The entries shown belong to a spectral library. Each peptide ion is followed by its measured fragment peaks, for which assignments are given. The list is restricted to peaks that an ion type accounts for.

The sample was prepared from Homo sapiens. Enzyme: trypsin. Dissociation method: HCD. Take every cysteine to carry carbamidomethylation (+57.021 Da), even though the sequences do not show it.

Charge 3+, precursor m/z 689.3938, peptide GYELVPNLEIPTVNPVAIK
#1 (102.056, 12) imm(E)
#2 (129.103, 13) y1-H2O
#3 (130.087, 7) y1-NH3
#4 (136.076, 32) imm(Y)
#5 (147.113, 16) y1
#6 (193.098, 60) a2
#7 (197.129, 8) internal VP
#8 (199.109, 7) internal PT
#9 (212.104, 37) internal PN
#10 (215.139, 7) internal EL-CO
#11 (221.093, 42) b2
#12 (243.134, 11) internal EL
#13 (325.187, 21) internal PNL
#14 (350.135, 41) b3
#15 (412.220, 10) internal PTVN
#16 (454.230, 51) internal PNLE
#17 (463.219, 19) b4
#18 (469.788, 49) y9 2+
#19 (527.356, 18) y5
#20 (534.292, 8) a5
#21 (562.288, 14) b5
#22 (567.315, 17) internal PNLEI
#23 (641.401, 10) y6
#24 (740.467, 11) y7
#25 (841.520, 10) y8
#26 (938.568, 100) y9
#27 (1015.507, 7) b9
#28 (1051.657, 9) y10
Estimated confidence: 99%

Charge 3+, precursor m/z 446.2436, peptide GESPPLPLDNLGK
#1 (129.103, 20) y1-H2O
#2 (157.098, 36) internal SP-CO
#3 (159.077, 39) a2
#4 (183.150, 63) internal PL-CO
#5 (185.093, 24) internal SP
#6 (187.073, 34) b2
#7 (204.136, 32) y2
#8 (211.145, 24) internal PL
#9 (230.079, 15) internal DN
#10 (264.136, 16) internal SPP-H2O
#11 (282.147, 17) internal SPP
#12 (308.198, 16) internal PPL
#13 (317.220, 17) y3
#14 (326.173, 22) internal PLD
#15 (343.163, 20) a4
#16 (353.148, 24) b4-H2O
#17 (371.158, 29) b4
#18 (378.719, 26) y7 2+
#19 (431.264, 32) y4
#20 (440.216, 28) a5
#21 (450.201, 30) b5-H2O
#22 (468.211, 40) b5
#23 (546.292, 67) y5
#24 (553.301, 24) a6
#25 (563.287, 21) b6-H2O
#26 (581.296, 16) b6
#27 (659.376, 56) y6
#28 (756.430, 100) y7
#29 (966.568, 22) y9
Estimated confidence: 99%